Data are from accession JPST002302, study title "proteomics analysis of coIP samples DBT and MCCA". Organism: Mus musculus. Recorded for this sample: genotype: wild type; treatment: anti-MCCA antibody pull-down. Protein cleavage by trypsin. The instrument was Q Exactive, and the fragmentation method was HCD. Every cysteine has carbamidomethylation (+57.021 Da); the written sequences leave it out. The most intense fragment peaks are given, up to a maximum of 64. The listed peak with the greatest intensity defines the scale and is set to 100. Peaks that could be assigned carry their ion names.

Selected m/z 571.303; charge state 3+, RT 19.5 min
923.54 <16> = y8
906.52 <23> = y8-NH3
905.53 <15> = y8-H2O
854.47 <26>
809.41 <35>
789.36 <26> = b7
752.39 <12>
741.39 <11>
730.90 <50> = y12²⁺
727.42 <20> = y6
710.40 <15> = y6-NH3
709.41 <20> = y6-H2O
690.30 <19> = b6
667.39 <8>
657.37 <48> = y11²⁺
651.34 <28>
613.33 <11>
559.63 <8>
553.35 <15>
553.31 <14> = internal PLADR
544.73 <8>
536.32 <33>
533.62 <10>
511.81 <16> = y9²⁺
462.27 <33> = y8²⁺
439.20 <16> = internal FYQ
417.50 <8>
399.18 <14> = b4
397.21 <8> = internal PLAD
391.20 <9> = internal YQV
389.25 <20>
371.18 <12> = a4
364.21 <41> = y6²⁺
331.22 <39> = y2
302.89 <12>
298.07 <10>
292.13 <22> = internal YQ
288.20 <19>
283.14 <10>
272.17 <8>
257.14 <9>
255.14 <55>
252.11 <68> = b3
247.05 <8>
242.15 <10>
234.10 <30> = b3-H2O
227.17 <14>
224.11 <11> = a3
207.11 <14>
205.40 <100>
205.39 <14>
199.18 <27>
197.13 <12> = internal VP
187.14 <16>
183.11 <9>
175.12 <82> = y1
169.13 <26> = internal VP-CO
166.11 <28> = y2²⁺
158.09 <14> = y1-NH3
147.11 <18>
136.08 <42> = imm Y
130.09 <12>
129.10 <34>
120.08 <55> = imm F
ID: GGHFYQVPVPLADRR, probability 99%
Elemental formula: C78H118N24O20; Calculated mass: 1710.8954 Da; Intensity explained: 57%; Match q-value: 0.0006; Measured neutral mass: 1710.887 Da; Order not shown by the fragments: G1-H3, Y5-Q6, P8-V9, P10-D13